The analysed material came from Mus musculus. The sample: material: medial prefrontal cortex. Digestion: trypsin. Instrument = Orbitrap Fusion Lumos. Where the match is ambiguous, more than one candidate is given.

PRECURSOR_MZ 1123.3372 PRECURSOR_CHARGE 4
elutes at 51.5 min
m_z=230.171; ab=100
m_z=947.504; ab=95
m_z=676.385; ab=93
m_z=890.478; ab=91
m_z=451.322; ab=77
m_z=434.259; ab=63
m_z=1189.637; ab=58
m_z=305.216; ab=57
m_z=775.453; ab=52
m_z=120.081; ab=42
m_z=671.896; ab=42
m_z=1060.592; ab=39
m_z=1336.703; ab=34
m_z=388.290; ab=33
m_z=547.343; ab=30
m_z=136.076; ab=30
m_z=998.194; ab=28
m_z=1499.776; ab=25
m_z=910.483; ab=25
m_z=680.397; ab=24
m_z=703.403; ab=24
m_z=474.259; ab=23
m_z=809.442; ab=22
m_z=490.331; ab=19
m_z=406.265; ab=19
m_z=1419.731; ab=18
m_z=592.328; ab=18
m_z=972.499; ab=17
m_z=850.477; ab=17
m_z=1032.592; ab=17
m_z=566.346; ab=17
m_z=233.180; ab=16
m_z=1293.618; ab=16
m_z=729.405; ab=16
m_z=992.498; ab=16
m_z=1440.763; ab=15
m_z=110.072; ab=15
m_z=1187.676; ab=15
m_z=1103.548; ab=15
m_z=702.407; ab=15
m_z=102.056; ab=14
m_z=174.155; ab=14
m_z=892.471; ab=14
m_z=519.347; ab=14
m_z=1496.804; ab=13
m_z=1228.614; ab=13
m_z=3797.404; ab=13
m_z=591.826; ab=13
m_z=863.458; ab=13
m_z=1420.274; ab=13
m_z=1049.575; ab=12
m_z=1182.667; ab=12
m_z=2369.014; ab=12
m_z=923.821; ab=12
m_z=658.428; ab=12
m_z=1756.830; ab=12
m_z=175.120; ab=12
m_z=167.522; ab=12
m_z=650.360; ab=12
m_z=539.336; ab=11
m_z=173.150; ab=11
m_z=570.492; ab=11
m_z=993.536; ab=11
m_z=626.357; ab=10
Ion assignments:
ion	m/z
y(1) +K(tmtpro)	451.32
y(2) +D	566.35
y(3) +N	680.40
y(4) +E	809.44
y(5) +T	910.48
y(6)^2 +K(tmtpro)	671.90
y(7)^2 +D	729.41
y(9)^2 +LE	850.48
y(11)^2 +ED	972.50
y(13)^2 +FD	1103.55
y(17)^2	1496.80
y(17)^3	998.19
b(1) +(tmtpro)-E	434.26
b(2) +L	547.34
b(3) +E	676.39
b(4) +V	775.45
y(5)-H2O	892.47
a(1)	406.27
a(2)	519.35
Imm-E	102.06
Imm-F	120.08
Imm-Y	136.08
cleaved tag	305.22
Interpretation: (tmtpro)-ELEVNGIEFYPQK(tmtpro)EFDEDLEDK(tmtpro)TENDK(tmtpro)
Conf.: high
PTMs: a TMTpro tag on the N-terminus, a TMTpro tag on K13, a TMTpro tag on K22 and a TMTpro tag on K27
Formula: C175[13C]28H313N37[15N]8O67
Error: +0.6 ppm
Matched intensity: 44%
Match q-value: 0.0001
From protein: Neuronal-specific septin-3 (Septin3, Q9Z1S5)
Precursor neutral mass: 4489.320 Da
Order taken from the database: N5-Y10, P11-E14, F15-D16, E17-D18, L19-E20